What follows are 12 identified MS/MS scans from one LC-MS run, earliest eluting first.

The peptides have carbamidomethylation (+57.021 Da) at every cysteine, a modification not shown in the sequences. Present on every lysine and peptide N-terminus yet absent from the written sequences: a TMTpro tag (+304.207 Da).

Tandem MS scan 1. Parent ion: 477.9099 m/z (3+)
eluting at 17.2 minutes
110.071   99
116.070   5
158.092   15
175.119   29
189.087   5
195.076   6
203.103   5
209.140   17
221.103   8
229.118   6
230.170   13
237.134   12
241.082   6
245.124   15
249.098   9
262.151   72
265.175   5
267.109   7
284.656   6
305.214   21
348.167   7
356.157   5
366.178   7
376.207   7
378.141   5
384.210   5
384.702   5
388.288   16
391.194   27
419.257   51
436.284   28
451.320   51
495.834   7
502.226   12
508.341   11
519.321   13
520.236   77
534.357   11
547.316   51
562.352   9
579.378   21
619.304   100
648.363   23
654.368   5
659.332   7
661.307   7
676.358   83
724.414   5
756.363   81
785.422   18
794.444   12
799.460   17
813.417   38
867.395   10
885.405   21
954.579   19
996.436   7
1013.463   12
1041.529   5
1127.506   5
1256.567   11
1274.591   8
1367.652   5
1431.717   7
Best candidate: NQEHVEESR (99%)
Explained intensity: 74%
Peak annotations: 110.071 [Imm-H]; 158.092 [y1-NH3]; 175.119 [y1]; 209.140 [int. HV-CO]; 229.118 [int. VE]; 237.134 [int. HV]; 245.124 [y2-NH3]; 249.098 [int. EH-H2O]; 262.151 [y2]; 267.109 [int. EH]; 305.214 [tag ion]; 348.167 [int. EHV-H2O]; 366.178 [int. EHV]; 391.194 [y3]; 419.257 [b1]; 502.226 [y4-H2O]; 519.321 [a2]; 520.236 [y4]; 547.316 [b2]; 619.304 [y5]; 648.363 [a3]; 659.332 [b3-NH3]; 676.358 [b3]; 756.363 [y6]; 785.422 [a4]; 813.417 [b4]; 867.395 [y7-H2O]; 885.405 [y7]; 996.436 [y8-NH3]; 1013.463 [y8]; 1041.529 [b6]; 1431.717 [precursor]

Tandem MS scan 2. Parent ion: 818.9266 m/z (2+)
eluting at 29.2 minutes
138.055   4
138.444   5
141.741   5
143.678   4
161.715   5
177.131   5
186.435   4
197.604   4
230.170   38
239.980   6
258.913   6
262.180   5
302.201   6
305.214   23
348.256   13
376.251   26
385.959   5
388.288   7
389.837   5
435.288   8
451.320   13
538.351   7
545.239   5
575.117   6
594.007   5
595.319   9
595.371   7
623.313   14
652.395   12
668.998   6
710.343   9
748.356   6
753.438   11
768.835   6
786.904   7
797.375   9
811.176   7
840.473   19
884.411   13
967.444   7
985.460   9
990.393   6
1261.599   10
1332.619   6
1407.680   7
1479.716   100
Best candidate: ASCSSSTGGSK (99%)
Explained intensity: 44%
Peak annotations: 305.214 [tag ion]; 348.256 [a1]; 376.251 [b1]; 435.288 [a2]; 451.320 [y1]; 538.351 [y2]; 595.319 [a3]; 595.371 [y3]; 623.313 [b3]; 652.395 [y4]; 710.343 [b4]; 753.438 [y5]; 797.375 [b5]; 840.473 [y6]; 884.411 [b6]; 967.444 [b7-H2O]; 985.460 [b7]; 1261.599 [y10]

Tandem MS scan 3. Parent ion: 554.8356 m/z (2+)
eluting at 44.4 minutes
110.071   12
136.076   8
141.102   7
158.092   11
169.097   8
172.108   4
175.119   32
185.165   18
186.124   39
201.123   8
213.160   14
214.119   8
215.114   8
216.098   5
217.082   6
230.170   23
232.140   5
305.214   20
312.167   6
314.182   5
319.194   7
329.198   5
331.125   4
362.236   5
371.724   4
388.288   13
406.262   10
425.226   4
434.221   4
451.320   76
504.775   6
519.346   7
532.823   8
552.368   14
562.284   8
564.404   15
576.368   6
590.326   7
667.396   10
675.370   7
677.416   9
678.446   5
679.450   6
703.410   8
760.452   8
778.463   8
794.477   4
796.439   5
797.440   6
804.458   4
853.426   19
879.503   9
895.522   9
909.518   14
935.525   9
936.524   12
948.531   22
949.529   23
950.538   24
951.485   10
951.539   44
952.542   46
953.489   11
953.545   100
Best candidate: TIGTTVGR (90%)
Explained intensity: 16%
Peak annotations: 158.092 [y1-NH3]; 175.119 [y1]; 215.114 [y2-NH3]; 232.140 [y2]; 305.214 [tag ion]; 314.182 [y3-NH3]; 406.262 [b1]; 519.346 [b2]; 576.368 [b3]; 590.326 [y6]; 677.416 [b4]; 703.410 [y7]; 760.452 [b5-H2O]; 778.463 [b5]

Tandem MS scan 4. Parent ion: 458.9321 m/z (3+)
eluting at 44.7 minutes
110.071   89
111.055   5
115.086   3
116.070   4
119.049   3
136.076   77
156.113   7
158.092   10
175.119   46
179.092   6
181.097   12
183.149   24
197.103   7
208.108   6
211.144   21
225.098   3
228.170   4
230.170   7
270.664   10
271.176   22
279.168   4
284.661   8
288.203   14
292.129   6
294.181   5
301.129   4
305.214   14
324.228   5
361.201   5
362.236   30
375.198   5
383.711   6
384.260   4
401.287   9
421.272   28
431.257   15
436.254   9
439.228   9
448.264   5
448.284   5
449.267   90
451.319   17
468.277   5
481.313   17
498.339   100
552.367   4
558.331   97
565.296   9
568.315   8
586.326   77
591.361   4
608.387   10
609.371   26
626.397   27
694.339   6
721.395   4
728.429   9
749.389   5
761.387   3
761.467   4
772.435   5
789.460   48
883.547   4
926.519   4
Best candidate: GSHYQPILR (99%)
Explained intensity: 84%
Peak annotations: 110.071 [Imm-H]; 136.076 [Imm-Y]; 158.092 [y1-NH3]; 175.119 [y1]; 183.149 [int. PI-CO]; 197.103 [int. SH-CO]; 211.144 [int. PI]; 225.098 [int. SH]; 271.176 [y2-NH3]; 284.661 [b3-H2O++]; 288.203 [y2]; 292.129 [int. YQ]; 301.129 [int. HY]; 305.214 [tag ion]; 324.228 [int. PIL]; 362.236 [b1]; 375.198 [b4++]; 384.260 [y3-NH3]; 401.287 [y3]; 421.272 [a2]; 431.257 [b2-H2O]; 439.228 [b5++]; 449.267 [b2]; 481.313 [y4-NH3]; 498.339 [y4]; 558.331 [a3]; 568.315 [b3-H2O]; 586.326 [b3]; 609.371 [y5-NH3]; 626.397 [y5]; 721.395 [a4]; 749.389 [b4]; 772.435 [y6-NH3]; 789.460 [y6]; 926.519 [y7]

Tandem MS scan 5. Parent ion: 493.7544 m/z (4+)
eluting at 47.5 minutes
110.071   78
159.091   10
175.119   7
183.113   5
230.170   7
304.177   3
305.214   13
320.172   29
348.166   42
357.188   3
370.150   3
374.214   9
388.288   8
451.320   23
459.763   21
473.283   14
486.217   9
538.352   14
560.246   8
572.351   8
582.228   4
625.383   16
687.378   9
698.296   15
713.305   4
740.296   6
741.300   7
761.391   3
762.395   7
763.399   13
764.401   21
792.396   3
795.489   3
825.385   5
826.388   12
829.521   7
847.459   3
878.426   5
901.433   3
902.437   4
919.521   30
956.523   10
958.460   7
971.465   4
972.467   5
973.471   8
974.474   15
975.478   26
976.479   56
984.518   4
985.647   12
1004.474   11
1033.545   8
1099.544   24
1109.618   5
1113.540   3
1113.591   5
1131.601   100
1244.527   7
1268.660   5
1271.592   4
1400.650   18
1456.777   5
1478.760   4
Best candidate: SDRPSHDWDVVQAR (99%)
Explained intensity: 26%
Peak annotations: 110.071 [Imm-H]; 159.091 [Imm-W]; 175.119 [y1]; 305.214 [tag ion]; 357.188 [y3-NH3]; 374.214 [y3]; 473.283 [y4]; 572.351 [y5]; 687.378 [y6]; 847.459 [b5]; 956.523 [a6]; 971.465 [y8-NH3]; 984.518 [b6]; 1099.544 [b7]; 1400.650 [b9]

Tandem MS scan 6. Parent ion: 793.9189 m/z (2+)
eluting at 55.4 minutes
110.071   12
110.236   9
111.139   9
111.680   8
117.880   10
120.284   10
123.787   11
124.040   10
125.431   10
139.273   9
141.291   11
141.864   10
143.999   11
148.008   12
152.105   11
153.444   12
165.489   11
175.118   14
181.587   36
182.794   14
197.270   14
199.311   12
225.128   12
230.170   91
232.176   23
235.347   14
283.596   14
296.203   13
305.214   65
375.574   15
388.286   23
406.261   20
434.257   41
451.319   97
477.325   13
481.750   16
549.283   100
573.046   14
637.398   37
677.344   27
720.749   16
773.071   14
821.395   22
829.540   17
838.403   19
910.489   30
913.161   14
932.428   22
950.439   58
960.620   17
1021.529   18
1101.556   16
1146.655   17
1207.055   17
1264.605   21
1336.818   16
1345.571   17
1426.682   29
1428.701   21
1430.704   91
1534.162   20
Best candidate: EDQGSEWK (99%)
Explained intensity: 38%
Peak annotations: 305.214 [tag ion]; 406.261 [a1]; 434.257 [b1]; 451.319 [y1]; 549.283 [b2]; 637.398 [y2]; 677.344 [b3]; 821.395 [b5]; 910.489 [y5]; 932.428 [b6-H2O]; 950.439 [b6]; 1021.529 [y6-NH3]

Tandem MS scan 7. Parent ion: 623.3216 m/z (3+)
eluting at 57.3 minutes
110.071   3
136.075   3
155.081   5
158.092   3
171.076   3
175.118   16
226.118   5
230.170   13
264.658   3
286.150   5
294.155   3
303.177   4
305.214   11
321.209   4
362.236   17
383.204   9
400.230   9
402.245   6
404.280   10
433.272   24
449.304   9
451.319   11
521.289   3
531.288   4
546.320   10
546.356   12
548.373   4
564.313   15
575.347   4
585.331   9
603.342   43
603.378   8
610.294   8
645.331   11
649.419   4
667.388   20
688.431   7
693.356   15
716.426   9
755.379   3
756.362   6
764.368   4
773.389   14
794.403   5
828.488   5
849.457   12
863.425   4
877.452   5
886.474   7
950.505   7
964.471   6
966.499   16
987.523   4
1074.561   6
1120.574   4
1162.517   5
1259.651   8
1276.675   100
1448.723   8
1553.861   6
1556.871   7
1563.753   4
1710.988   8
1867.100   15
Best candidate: QMETSTLQNEVQR (99%)
Explained intensity: 27%
Peak annotations: 158.092 [y1-NH3]; 175.118 [y1]; 286.150 [y2-NH3]; 303.177 [y2]; 305.214 [tag ion]; 402.245 [y3]; 433.272 [b1]; 531.288 [y4]; 564.313 [b2]; 645.331 [y5]; 693.356 [b3]; 755.379 [y6-H2O]; 756.362 [y6-NH3]; 773.389 [y6]; 794.403 [b4]; 863.425 [b5-H2O]; 886.474 [y7]; 964.471 [b6-H2O]; 987.523 [y8]; 1074.561 [y9]

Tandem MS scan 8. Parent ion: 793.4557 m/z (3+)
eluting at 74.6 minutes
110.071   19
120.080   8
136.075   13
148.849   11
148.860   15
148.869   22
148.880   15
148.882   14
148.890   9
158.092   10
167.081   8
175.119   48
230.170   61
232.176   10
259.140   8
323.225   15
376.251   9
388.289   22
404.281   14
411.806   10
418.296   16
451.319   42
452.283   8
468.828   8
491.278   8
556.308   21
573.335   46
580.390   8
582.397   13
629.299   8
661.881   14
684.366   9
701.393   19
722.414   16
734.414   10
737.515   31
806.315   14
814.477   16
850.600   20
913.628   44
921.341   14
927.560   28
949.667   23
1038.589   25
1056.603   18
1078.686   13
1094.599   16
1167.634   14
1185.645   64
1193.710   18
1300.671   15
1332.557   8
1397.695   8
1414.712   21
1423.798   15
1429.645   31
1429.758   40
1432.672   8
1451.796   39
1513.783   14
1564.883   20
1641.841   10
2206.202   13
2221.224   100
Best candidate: KQVNDEELLQPSLTR (99%)
Explained intensity: 43%
Peak annotations: 158.092 [y1-NH3]; 175.119 [y1]; 259.140 [y2-NH3]; 452.283 [int. LLQP]; 556.308 [y5-NH3]; 573.335 [y5]; 661.881 [b6++]; 684.366 [y6-NH3]; 701.393 [y6]; 737.515 [b1]; 814.477 [y7]; 927.560 [y8]; 1038.589 [y9-H2O]; 1056.603 [y9]; 1078.686 [b4]; 1167.634 [y10-H2O]; 1185.645 [y10]; 1193.710 [b5]; 1300.671 [y11]; 1397.695 [y12-NH3]; 1414.712 [y12]; 1423.798 [a7]; 1451.796 [b7]; 1513.783 [y13]; 1564.883 [b8]; 1641.841 [y14]

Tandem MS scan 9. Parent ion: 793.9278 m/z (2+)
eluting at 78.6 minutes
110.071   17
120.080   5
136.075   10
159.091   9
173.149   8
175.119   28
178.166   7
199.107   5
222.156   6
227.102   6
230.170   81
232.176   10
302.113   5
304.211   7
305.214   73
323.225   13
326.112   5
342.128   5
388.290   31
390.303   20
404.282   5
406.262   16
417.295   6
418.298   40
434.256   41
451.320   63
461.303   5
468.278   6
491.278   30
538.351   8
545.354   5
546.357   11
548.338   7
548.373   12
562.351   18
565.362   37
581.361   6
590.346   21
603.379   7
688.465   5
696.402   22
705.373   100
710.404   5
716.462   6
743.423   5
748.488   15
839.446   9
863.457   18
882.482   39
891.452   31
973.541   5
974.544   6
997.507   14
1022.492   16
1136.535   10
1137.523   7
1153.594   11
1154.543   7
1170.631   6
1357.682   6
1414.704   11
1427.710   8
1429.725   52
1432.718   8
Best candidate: EGVDWMNK (99%)
Explained intensity: 52%
Peak annotations: 159.091 [Imm-W]; 302.113 [int. DW]; 305.214 [tag ion]; 406.262 [a1]; 434.256 [b1]; 451.320 [y1]; 491.278 [b2]; 548.338 [y2-NH3]; 562.351 [a3]; 565.362 [y2]; 590.346 [b3]; 696.402 [y3]; 705.373 [b4]; 863.457 [a5]; 882.482 [y4]; 891.452 [b5]; 997.507 [y5]; 1022.492 [b6]; 1136.535 [b7]; 1153.594 [y7]
Looks chimeric with: IQGIEEYK, 2+, precursor 794.47. Ions: 546.357 [b2]; 603.379 [b3]; 716.462 [b4]; 743.423 [y3]; 974.544 [b6]; 1170.631 [y7]

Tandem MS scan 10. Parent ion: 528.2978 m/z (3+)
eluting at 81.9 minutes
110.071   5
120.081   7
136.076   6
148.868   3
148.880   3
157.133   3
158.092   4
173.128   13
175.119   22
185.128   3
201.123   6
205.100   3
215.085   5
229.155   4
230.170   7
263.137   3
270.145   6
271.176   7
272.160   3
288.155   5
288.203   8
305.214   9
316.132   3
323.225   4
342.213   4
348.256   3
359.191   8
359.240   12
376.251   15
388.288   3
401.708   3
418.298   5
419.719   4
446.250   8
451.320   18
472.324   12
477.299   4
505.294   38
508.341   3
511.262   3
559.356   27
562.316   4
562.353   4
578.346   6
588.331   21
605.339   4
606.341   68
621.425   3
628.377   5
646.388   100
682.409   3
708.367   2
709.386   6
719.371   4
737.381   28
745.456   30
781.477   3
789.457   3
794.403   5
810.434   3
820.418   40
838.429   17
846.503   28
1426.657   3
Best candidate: AETMTVSSLAIR (99%)
Explained intensity: 81%
Peak annotations: 157.133 [int. LA-CO]; 158.092 [y1-NH3]; 173.128 [int. TV-CO]; 175.119 [y1]; 185.128 [int. LA]; 201.123 [int. TV]; 270.145 [int. TVS-H2O]; 271.176 [y2-NH3]; 272.160 [int. SLA]; 288.155 [int. TVS]; 288.203 [y2]; 305.214 [tag ion]; 342.213 [y3-NH3]; 348.256 [a1]; 359.191 [int. SSLA]; 359.240 [y3]; 376.251 [b1]; 472.324 [y4]; 477.299 [a2]; 505.294 [b2]; 559.356 [y5]; 578.346 [a3]; 588.331 [b3-H2O]; 606.341 [b3]; 628.377 [y6-H2O]; 646.388 [y6]; 709.386 [a4]; 719.371 [b4-H2O]; 737.381 [b4]; 745.456 [y7]; 810.434 [a5]; 820.418 [b5-H2O]; 838.429 [b5]; 846.503 [y8]

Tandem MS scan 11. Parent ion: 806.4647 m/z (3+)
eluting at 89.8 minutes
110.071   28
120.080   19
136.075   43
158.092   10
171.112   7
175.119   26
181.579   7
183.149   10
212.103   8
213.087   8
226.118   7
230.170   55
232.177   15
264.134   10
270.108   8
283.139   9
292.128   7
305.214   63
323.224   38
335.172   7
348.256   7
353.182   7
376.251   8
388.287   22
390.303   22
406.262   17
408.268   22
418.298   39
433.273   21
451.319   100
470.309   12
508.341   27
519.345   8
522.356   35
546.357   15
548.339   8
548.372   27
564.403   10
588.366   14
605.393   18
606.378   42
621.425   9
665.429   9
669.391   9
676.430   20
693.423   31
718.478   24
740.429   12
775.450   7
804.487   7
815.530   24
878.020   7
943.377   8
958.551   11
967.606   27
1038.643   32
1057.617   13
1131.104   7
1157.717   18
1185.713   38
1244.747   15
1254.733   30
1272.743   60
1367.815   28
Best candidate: TISPPSAVVETDTPPIGK (99%)
Explained intensity: 29%
Peak annotations: 305.214 [tag ion]; 353.182 [int. PPSA]; 406.262 [b1]; 408.268 [y5++]; 451.319 [y1]; 508.341 [y2]; 519.345 [b2]; 588.366 [b3-H2O]; 606.378 [b3]; 621.425 [y3]; 718.478 [y4]; 815.530 [y5]; 958.551 [b7]; 1057.617 [b8]

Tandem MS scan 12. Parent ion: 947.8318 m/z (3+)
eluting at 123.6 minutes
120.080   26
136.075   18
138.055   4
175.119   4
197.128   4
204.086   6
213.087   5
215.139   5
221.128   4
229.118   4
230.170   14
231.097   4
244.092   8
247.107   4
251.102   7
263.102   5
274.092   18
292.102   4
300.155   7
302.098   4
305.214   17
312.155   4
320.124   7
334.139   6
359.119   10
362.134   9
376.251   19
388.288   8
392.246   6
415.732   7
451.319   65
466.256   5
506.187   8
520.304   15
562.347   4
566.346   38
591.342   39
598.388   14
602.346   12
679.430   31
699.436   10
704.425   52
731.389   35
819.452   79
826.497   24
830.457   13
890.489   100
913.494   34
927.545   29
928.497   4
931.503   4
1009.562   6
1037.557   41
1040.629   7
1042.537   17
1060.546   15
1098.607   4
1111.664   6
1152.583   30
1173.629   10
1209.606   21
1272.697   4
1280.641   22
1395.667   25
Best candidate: SQALDAFDGADYTAAITFLDK (99%)
Explained intensity: 70%
Peak annotations: 120.080 [Imm-F]; 136.075 [Imm-Y]; 197.128 [int. IT-H2O]; 215.139 [int. IT]; 229.118 [int. LD]; 244.092 [int. DGA]; 263.102 [int. FD]; 300.155 [int. ALD]; 305.214 [tag ion]; 320.124 [int. FDG]; 334.139 [int. DAF]; 359.119 [int. DGAD]; 392.246 [b1]; 451.319 [y1]; 520.304 [b2]; 566.346 [y2]; 591.342 [b3]; 679.430 [y3]; 704.425 [b4]; 819.452 [b5]; 826.497 [y4]; 890.489 [b6]; 927.545 [y5]; 1009.562 [a7]; 1037.557 [b7]; 1040.629 [y6]; 1111.664 [y7]; 1152.583 [b8]; 1209.606 [b9]; 1280.641 [b10]; 1395.667 [b11]

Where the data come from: Biological source: Mus musculus. The sample: material: chondrocytes; extract: total protein (unenriched); fraction: 04. Protease for the digest: trypsin. MS instrument: Orbitrap Fusion Lumos.